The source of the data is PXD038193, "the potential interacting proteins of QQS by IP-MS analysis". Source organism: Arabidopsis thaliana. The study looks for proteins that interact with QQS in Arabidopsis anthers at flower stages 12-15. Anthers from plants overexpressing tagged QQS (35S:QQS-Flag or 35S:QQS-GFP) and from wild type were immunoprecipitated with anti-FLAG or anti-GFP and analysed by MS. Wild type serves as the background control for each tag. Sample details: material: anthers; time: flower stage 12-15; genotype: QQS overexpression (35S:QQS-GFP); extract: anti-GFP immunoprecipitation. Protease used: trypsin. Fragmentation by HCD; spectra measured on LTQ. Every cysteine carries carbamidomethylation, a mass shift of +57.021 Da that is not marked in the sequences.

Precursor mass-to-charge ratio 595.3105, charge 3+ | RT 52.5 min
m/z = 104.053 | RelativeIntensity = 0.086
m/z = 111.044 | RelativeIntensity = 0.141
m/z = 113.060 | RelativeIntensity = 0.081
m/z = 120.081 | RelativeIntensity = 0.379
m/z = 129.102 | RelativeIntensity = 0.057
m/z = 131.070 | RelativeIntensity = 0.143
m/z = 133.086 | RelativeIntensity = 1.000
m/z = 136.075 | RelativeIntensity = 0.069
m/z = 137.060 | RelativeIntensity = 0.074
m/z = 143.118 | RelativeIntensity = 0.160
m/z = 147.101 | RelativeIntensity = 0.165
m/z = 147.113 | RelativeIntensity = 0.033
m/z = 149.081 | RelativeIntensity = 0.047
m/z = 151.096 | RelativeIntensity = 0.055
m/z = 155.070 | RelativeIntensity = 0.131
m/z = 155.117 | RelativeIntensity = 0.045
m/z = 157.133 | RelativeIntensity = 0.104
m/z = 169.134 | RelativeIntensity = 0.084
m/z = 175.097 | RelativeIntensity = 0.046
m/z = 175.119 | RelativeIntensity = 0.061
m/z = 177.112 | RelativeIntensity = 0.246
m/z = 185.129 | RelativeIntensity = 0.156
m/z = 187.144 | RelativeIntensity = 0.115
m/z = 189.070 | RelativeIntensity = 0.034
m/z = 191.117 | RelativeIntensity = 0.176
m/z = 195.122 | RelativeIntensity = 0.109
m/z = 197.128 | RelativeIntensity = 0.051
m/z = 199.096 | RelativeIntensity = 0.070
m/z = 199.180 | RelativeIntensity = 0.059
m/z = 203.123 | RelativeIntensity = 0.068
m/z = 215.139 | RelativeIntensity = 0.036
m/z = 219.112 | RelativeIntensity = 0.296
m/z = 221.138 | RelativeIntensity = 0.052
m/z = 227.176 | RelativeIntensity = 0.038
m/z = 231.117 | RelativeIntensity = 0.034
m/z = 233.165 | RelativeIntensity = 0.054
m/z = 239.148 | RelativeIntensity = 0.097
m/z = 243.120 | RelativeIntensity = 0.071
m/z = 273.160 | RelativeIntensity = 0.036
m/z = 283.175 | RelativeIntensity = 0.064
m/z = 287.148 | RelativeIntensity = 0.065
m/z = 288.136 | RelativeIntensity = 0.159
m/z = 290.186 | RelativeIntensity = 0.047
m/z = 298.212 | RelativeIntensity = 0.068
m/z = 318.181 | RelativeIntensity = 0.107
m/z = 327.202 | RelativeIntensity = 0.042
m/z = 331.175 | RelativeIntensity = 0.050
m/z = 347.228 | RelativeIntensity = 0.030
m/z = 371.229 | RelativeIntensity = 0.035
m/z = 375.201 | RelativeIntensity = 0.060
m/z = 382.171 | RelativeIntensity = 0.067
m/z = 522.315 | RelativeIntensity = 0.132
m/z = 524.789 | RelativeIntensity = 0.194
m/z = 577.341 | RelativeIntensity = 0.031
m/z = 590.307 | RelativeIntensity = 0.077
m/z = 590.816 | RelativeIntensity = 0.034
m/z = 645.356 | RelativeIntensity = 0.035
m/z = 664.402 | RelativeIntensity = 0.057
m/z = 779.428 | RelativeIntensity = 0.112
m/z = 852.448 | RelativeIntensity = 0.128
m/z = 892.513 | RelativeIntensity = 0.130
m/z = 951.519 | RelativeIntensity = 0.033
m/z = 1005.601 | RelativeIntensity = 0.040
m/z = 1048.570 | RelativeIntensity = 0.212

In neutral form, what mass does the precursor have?
That works out to 1782.910 Da: (m/z − 1.00728) × 3.

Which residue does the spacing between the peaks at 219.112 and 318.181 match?
Gap: 99.069 | Match: valine (V) | Residue mass: 99.068

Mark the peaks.
175.119 y1 +R
522.315 y4 +PIH
852.448 y7 +GCL
951.519 y8 +V
1048.570 y9 +P
524.789 y9++
590.307 y10++ +M
219.112 b2 +FA
318.181 b3 +V
191.117 a2
290.186 a3
288.136 internal VMG
104.053 imm(M)
120.081 imm(F)

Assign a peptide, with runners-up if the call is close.
FAVMGVMPVGCLPIHR
How sure: almost certain
Close rivals: n/a

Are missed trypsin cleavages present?
No missed cleavages.

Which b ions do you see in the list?
b2 and b3.

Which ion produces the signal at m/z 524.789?
m/z 524.789 represents y9++, namely the last 9 residues (PVGCLPIHR), charge 2+.